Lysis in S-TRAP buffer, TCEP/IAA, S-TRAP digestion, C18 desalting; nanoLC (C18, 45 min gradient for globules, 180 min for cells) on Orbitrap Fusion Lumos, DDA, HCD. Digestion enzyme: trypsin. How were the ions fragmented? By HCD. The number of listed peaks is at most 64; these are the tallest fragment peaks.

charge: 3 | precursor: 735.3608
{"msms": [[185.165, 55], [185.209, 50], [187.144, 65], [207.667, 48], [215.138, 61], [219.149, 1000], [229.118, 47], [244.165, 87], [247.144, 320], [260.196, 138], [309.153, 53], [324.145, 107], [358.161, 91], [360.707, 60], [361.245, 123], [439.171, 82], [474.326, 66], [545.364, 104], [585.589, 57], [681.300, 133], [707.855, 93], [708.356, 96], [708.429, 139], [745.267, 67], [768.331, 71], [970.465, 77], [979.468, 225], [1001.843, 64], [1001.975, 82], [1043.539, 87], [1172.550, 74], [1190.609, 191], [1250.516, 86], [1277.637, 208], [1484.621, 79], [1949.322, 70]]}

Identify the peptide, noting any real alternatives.
FVLEDWHSFGYDYALTLK 99%

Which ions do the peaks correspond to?
260.196  y2
361.245  y3
474.326  y4
545.364  y5
708.429  y6
1043.539  y9
1190.609  y10
1277.637  y11
707.855  y12²⁺
979.468  y16²⁺
247.144  b2
970.465  y16-H2O²⁺
219.149  a2
187.144  int. LT-CO
215.138  int. LT
324.145  int. WH
358.161  int. LED
439.171  int. DWH
708.356  y12²⁺ M+1

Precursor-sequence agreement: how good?
Calc. m/z 735.3615, error -0.9 ppm.

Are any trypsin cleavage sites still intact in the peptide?
None were missed.